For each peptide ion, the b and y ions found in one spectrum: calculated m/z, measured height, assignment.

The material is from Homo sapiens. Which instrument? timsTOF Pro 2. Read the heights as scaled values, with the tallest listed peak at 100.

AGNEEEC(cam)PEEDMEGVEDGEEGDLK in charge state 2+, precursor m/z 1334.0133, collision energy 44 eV
630.237|31 b6+
747.352|39 y7+
790.267|54 b7+
1016.363|100 b9+
1260.432|34 b11+

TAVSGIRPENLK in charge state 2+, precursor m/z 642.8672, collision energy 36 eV
272.160|79 b3+
374.240|67 y3+
416.214|48 b5+
529.298|9 b6+
600.335|61 y5+
685.399|52 b7+
756.436|38 y6+
911.495|100 b9+
926.542|60 y8+
1013.574|49 y9+
1025.537|35 b10+
1112.642|65 y10+
1138.621|62 b11+

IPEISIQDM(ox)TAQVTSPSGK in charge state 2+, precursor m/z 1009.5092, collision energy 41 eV
388.219|67 y4+
475.251|34 y5+
540.303|100 b5+
576.299|49 y6+
803.426|42 y8+
1237.573|51 y12+
1365.631|68 y13+
1442.720|52 b13+

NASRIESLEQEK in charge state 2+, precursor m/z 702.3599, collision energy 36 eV
404.214|100 y3+
429.220|32 b4+
533.257|48 y4+
542.305|57 b5+
671.347|60 b6+
758.379|77 b7+
862.415|36 y7+
871.463|41 b8+
1000.506|22 b9+
1128.564|40 b10+
1257.607|53 b11+

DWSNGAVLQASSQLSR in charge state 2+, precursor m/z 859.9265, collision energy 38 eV
262.151|39 y2+
302.114|66 b2+
375.235|38 y3+
389.146|53 b3+
503.294|30 y4+
560.210|69 b5+
590.326|53 y5+
631.247|42 b6+
677.358|34 y6+
730.315|28 b7+
748.395|100 y7+
843.400|54 b8+
876.453|36 y8+
971.458|34 b9+
989.537|34 y9+
1042.495|6 b10+
1088.606|47 y10+
1129.527|43 b11+
1159.643|23 y11+
1216.664|28 y12+
1330.707|26 y13+

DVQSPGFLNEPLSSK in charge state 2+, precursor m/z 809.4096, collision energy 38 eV
321.177|64 y3+
343.161|50 b3+
430.193|89 b4+
531.314|100 y5+
584.267|95 b6+
731.336|27 b7+
774.399|74 y7+
844.420|58 b8+
887.483|11 y8+
1034.552|57 y9+
1087.505|27 b10+
1091.573|25 y10+
1188.626|59 y11+
1275.658|61 y12+
1403.717|23 y13+

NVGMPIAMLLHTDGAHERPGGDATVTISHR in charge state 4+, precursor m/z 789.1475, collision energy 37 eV
214.119|100 b2+
271.140|85 b3+
399.210|29 y3+
613.342|33 y5+
683.863|74 y13++
816.914|36 y15++
880.943|50 y17++
884.495|38 y8+
938.456|22 y18++
988.980|35 y19++
1056.543|23 y10+
1057.510|51 y20++
1114.052|50 y21++
1170.594|39 y22++

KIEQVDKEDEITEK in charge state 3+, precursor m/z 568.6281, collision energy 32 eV
242.186|84 b2+
276.155|64 y2+
371.229|42 b3+
377.203|78 y3+
490.287|37 y4+
496.251|65 y8++
499.287|44 b4+
543.277|49 b9++
553.764|44 y9++
598.356|85 b5+
603.298|55 y10++
607.799|42 b10++
619.330|71 y5+
664.341|39 b11++
667.328|61 y11++
713.383|58 b6+
714.865|28 b12++
731.849|39 y12++
734.357|77 y6+
779.386|100 b13++
788.391|55 y13++
841.478|41 b7+
863.399|30 y7+
970.520|20 b8+
991.494|53 y8+
1085.547|44 b9+
1106.521|25 y9+
1205.590|34 y10+
1333.648|6 y11+

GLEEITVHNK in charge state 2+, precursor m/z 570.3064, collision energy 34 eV
398.215|100 y3+
429.198|38 b4+
497.283|44 y4+
542.282|52 b5+
598.331|32 y5+
711.415|63 y6+
840.457|24 y7+
879.457|27 b8+
993.500|37 b9+

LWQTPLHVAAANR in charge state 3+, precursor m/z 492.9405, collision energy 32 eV
502.273|55 y5+
559.311|72 b10++
589.325|49 y11++
601.342|24 y6+
738.401|11 y7+
739.414|100 b6+
851.485|87 y8+

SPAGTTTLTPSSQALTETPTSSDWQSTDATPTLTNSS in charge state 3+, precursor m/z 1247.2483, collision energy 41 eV
307.125|77 y3+
408.173|35 y4+
515.246|25 b6+
521.257|21 y5+
622.304|43 y6+
719.357|100 y7+
729.378|16 b8+
820.405|51 y8+
830.425|86 b9+
891.442|36 y9+
1014.510|28 b11+
1107.516|27 y11+
1194.548|32 y12+
1229.601|31 b13+
1300.638|14 b14+
1413.722|12 b15+
1508.686|23 y14+

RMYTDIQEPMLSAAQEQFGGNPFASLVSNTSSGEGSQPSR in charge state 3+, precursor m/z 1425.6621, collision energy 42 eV
359.204|100 y3+
817.380|84 y8+
908.429|29 b7+
1037.472|62 b8+
1092.492|54 y11+
1206.535|65 y12+
1378.649|23 b11+
1491.710|33 b27++

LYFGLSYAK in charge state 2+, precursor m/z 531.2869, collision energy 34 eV
381.213|70 y3+
468.245|56 y4+
581.329|50 y5+
638.351|100 y6+
785.419|94 y7+
948.483|45 y8+